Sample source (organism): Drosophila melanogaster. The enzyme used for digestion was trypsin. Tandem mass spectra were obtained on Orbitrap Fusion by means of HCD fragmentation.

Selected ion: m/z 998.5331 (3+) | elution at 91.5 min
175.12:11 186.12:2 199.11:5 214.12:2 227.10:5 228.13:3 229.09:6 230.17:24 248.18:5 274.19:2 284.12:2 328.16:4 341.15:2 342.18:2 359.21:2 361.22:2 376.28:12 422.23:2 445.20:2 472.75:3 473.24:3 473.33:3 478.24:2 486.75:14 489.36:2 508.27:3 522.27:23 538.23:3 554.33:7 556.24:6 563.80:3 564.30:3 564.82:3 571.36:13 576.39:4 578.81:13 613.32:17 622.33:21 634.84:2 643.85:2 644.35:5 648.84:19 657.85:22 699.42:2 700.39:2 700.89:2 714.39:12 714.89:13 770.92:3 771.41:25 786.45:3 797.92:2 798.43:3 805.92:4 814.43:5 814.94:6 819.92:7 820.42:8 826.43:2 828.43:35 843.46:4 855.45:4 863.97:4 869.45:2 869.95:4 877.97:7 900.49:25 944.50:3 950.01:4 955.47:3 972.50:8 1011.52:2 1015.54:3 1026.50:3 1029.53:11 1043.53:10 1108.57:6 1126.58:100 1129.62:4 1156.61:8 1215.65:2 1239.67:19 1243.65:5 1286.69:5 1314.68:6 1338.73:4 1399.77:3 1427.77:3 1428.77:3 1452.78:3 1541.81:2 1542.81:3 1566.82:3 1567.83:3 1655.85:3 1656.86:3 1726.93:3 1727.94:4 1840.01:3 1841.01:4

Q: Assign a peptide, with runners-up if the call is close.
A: [+229.1629]-REEAQEAISALNNVIPEGGSQPLSVR
Confidence in the match: 99%
Other contenders: -

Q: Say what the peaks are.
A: y1 at 175.12, y2 at 274.19, y3 at 361.22, y5 at 571.36, y6 at 699.42, y7 at 786.45, y9 at 900.49, y10 at 1029.53, y11 at 1126.58, y11++ at 563.80, y12 at 1239.67, y13 at 1338.73, y14 at 1452.78, y15 at 1566.82, b3 at 644.35, b5++ at 422.23, b6 at 972.50, b6++ at 486.75, b7 at 1043.53, b7++ at 522.27, b8 at 1156.61, b8++ at 578.81, b9 at 1243.65, b9++ at 622.33, b10 at 1314.68, b10++ at 657.85, b11 at 1427.77, b11++ at 714.39, b12 at 1541.81, b12++ at 771.41, b13 at 1655.85, b13++ at 828.43, b14++ at 877.97, y5-NH3 at 554.33, y10-H2O at 1011.52, y11-H2O at 1108.57, b5-NH3 at 826.43, b6-NH3 at 955.47, b6-NH3++ at 478.24, b7-NH3 at 1026.50, b9-H2O++ at 613.32, b10-H2O++ at 648.84, b13-NH3++ at 819.92, b14-NH3++ at 869.45, a6 at 944.50, a7 at 1015.54, a9 at 1215.65, a10 at 1286.69, a11 at 1399.77, int. NV-CO at 186.12, int. PE-CO at 199.11, int. NV at 214.12, int. PE at 227.10, int. LN at 228.13, int. NN at 229.09, int. PEG at 284.12, int. NNV at 328.16, int. PEGG at 341.15, int. LNN at 342.18, int. PEGGSQ at 556.24, tag ion at 230.17, y11++ isotope at 564.30, b11++ isotope at 714.89, b13-NH3++ isotope at 820.42, b14-NH3++ isotope at 869.95, b11 isotope at 1428.77, b12 isotope at 1542.81, y15 isotope at 1567.83, b13 isotope at 1656.86